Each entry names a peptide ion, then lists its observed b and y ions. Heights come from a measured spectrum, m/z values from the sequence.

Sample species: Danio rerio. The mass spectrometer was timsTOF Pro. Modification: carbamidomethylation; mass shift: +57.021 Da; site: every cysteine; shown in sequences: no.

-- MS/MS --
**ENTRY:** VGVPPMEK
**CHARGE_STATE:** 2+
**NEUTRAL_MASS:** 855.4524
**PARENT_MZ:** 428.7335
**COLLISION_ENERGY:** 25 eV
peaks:
256.166/28.8 "b3"
276.155/43.9 "y2"
407.196/31.1 "y3"
504.249/37.9 "y4"
601.301/100.0 "y5"
700.370/32.6 "y6"
757.391/47.7 "y7"

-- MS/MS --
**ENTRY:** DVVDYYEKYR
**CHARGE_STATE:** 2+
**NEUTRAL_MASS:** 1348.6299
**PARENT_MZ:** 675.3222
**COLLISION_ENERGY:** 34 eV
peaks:
215.103/78.2 "b2"
314.171/79.5 "b3"
338.182/100.0 "y2"
429.198/50.0 "b4"
466.277/84.6 "y3"
592.261/51.3 "b5"
595.320/66.7 "y4"
755.325/41.0 "b6"
758.383/80.8 "y5"
921.446/80.8 "y6"
1036.473/37.2 "y7"
1135.542/70.5 "y8"

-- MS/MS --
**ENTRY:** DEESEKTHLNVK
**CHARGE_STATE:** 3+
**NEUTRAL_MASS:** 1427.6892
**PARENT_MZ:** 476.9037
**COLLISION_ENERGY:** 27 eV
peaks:
237.158/9.2 "y4++"
245.077/26.4 "b2"
246.181/22.7 "y2"
305.687/25.4 "y5++"
356.211/27.5 "y6++"
360.224/62.0 "y3"
374.119/21.4 "b3"
420.259/30.2 "y7++"
461.151/18.0 "b4"
473.308/52.5 "y4"
478.701/16.9 "b8++"
484.780/20.0 "y8++"
528.296/100.0 "y9++"
535.243/13.9 "b9++"
592.265/15.9 "b10++"
592.817/84.4 "y10++"
610.367/47.8 "y5"
641.799/15.3 "b11++"
657.338/33.2 "y11++"
711.415/25.4 "y6"
718.289/3.4 "b6"
819.337/3.7 "b7"
839.510/20.3 "y7"
956.396/7.5 "b8"
968.552/6.8 "y8"
1055.584/8.5 "y9"

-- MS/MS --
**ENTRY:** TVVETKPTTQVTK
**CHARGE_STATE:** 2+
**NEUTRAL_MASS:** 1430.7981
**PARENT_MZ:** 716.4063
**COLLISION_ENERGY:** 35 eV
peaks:
201.123/25.2 "b2"
248.160/3.3 "y2"
300.192/19.0 "b3"
347.229/35.8 "y3"
429.234/24.1 "b4"
475.287/7.7 "y4"
530.282/25.9 "b5"
576.335/20.8 "y5"
658.377/20.1 "b6"
677.383/11.7 "y6"
755.430/13.5 "b7"
774.436/100.0 "y7"
856.477/9.9 "b8"
902.531/35.0 "y8"
957.525/7.3 "b9"
1003.578/16.4 "y9"
1085.584/12.0 "b10"
1132.621/10.6 "y10"
1184.652/3.3 "b11"
1231.689/10.9 "y11"
1285.700/13.5 "b12"

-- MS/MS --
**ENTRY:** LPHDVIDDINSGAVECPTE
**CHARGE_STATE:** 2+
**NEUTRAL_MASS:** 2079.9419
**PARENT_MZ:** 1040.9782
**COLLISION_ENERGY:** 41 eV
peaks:
249.108/5.6 "y2"
346.161/100.0 "y3"
348.203/5.8 "b3"
463.230/9.3 "b4"
506.192/43.3 "y4"
562.298/14.9 "b5"
635.234/17.5 "y5"
675.382/15.8 "b6"
734.303/11.5 "y6"
790.409/7.1 "b7"
805.340/2.6 "y7"
862.361/11.3 "y8"
905.436/4.1 "b8"
949.393/8.2 "y9"
1018.520/17.1 "b9"
1063.436/2.2 "y10"
1132.563/10.4 "b10"
1176.520/5.6 "y11"
1219.595/9.1 "b11"
1276.617/2.4 "b12"
1347.654/5.0 "b13"
1446.722/4.5 "b14"
1575.765/2.2 "b15"